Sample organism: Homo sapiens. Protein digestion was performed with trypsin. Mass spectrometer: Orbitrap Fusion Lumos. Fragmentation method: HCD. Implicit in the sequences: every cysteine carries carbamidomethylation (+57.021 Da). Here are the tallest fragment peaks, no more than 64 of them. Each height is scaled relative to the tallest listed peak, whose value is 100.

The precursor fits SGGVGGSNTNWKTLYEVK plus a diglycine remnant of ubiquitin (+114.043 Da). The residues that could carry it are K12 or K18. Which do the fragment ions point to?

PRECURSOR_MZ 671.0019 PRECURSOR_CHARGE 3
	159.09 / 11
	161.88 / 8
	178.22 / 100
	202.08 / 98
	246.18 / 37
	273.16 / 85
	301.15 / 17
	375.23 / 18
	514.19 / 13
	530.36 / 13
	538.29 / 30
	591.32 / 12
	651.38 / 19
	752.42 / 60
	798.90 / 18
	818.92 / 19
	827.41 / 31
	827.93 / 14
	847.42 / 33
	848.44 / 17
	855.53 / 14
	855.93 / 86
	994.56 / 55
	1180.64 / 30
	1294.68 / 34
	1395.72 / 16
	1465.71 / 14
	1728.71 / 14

When tested against y2 at 246.18, y4 at 538.29 and y6 at 752.42, the placement at K12 holds and the placement at K18 does not. The modified residue is K12: SGGVGGSNTNWK[GG]TLYEVK.

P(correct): 99%
Marked peaks:
246.18  y2
375.23  y3
538.29  y4
752.42  y6
994.56  y7
1180.64  y8
1294.68  y9
1395.72  y10
798.90  y12²⁺
827.41  y13²⁺
855.93  y14²⁺
202.08  b3
301.15  b4
847.42  y14-NH3²⁺
273.16  a4
159.09  immonium W